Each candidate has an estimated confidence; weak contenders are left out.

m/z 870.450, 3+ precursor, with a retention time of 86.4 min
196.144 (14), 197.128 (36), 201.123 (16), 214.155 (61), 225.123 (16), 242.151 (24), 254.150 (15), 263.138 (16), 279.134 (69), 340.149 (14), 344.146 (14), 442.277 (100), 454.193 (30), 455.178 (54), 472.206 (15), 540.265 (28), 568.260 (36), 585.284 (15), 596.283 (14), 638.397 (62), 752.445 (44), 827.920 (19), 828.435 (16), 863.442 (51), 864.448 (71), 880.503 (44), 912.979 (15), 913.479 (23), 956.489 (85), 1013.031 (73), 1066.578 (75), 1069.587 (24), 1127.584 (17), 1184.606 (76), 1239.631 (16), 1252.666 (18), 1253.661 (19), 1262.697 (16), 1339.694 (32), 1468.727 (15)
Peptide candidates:
1) QIDDILSVASVRPAVLQVEC(cam)HPY 0.90
Calculated mass: 2608.3319 Da
Observed mass: 2608.328 Da
Stretches of unproven order: Q1-I2, S10-V11, R12-H21, P22-Y23
Annotated peaks:
279.134 → y2
1468.727 → y12
827.920 → y14²⁺
863.442 → y15²⁺
912.979 → y16²⁺
956.489 → y17²⁺
1013.031 → y18²⁺
1069.587 → y19²⁺
1184.606 → y21²⁺
242.151 → b2
472.206 → b4
585.284 → b5
225.123 → b2-NH3
340.149 → b3-NH3
454.193 → b4-H2O
455.178 → b4-NH3
568.260 → b5-NH3
214.155 → a2
864.448 → parent-H2O³⁺
201.123 → LS internal
344.146 → IDD internal
913.479 → y16²⁺ iso1

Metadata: The biological source of the sample is Homo sapiens. Recorded for this sample: material: lung tissue; clinical group: lung adenocarcinoma tumor; method: nanoLC-MS/MS, Q Exactive Plus, data-dependent, label-free. Dissociation method: HCD.